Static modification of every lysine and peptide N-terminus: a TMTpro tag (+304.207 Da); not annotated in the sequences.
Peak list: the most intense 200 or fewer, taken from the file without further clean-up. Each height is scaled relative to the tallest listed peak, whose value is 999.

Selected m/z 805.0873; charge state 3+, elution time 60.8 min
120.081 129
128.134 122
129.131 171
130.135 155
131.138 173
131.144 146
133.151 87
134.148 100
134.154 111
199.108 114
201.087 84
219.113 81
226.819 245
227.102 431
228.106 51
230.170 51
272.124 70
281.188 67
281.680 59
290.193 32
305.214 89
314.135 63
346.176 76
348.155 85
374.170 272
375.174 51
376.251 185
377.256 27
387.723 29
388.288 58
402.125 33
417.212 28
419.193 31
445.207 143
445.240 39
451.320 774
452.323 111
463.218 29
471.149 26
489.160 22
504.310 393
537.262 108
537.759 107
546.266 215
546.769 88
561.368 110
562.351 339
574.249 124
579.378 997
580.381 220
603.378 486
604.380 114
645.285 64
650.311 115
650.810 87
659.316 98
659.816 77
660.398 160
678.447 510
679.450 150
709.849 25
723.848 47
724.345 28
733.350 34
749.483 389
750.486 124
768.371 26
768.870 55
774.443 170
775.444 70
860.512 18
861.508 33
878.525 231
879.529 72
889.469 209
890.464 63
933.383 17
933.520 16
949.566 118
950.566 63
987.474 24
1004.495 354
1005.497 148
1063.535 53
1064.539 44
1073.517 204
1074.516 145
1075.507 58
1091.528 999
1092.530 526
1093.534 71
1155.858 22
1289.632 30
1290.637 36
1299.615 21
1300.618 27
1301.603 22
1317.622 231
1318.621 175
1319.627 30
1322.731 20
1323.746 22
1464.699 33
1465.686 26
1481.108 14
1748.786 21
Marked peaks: y1 +K 451.320, y2 +Q 579.378, y2^2+ 290.193, y3 +V 678.447, y4 +A 749.483, y5 +E 878.525, y6 +A 949.566, y9 +PEF 1322.731, b1 +A 376.251, b2 +Q 504.310, b3 +V 603.378, b4 +G 660.398, b5 +N 774.443, b6 +D 889.469, b7 +D 1004.495, b8 +S 1091.528, b10 +PE 1317.622, b11 +F 1464.699, y2-18 561.368, y2-17 562.351, y2-17^2+ 281.680, y5-18 860.512, b7-17 987.474, b8-18 1073.517, b10-18 1299.615, a8 1063.535, a10 1289.632, internal-PE-28 199.108, internal-AE 201.087, internal-FA 219.113, internal-PE 227.102, internal-AEA 272.124, internal-SPE 314.135, internal-EFA 348.155, internal-PEF 374.170, internal-GNDD 402.125, internal-FAEA 419.193, internal-PEFA 445.207, internal-PEFAE 574.249, internal-PEFAEA 645.285, imm(F) 120.081, cleaved tag 305.214, reporter ion 128.134, reporter ion 129.131, reporter ion 130.135, reporter ion 131.138, reporter ion 131.144, reporter ion 133.151, reporter ion 134.148, reporter ion 134.154, internal-PE 13C 228.106, internal-PEF 13C 375.174, b1 13C 377.256, y1 13C 452.323, y2 13C 580.381, b3 13C 604.380, y3 13C 679.450, y4 13C 750.486, b5 13C 775.444, y5 13C 879.529, y6 13C 950.566, b7 13C 1005.497, a8 13C 1064.539, b8-18 13C 1074.516, b8 13C 1092.530, b8 13C2 1093.534, a10 13C 1290.637, b10-18 13C 1300.618, b10 13C 1318.621, b10 13C2 1319.627, y9 13C 1323.746
Match: AQVGNDDSPEFAEAVQK, probability 99%
Mods: only the fixed ones | Formula: C92[13C]14H167N23[15N]4O36 | Calculated monoisotopic mass: 2412.2418 Da | Error: -0.7 ppm | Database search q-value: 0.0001 | Source protein: Protein translocase subunit SecA (secA, Q6MR29) | Residues: 507-523 | Protein's organism: Bdellovibrio bacteriovorus | Measured neutral mass: 2412.240 Da | Order not fixed by the main ion series: P9-E10

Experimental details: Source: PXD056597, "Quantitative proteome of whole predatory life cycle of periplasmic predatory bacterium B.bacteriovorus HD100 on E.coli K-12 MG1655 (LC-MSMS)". This sample is of Bdellovibrio bacteriovorus HD100 origin. The sample: strain: HD100 and K-12 MG1655; material: cell pellet; genotype: wild type; medium: Ca/HEPES buffer. Protease for the digest: trypsin. Measurements were performed with Orbitrap Fusion Lumos as the instrument.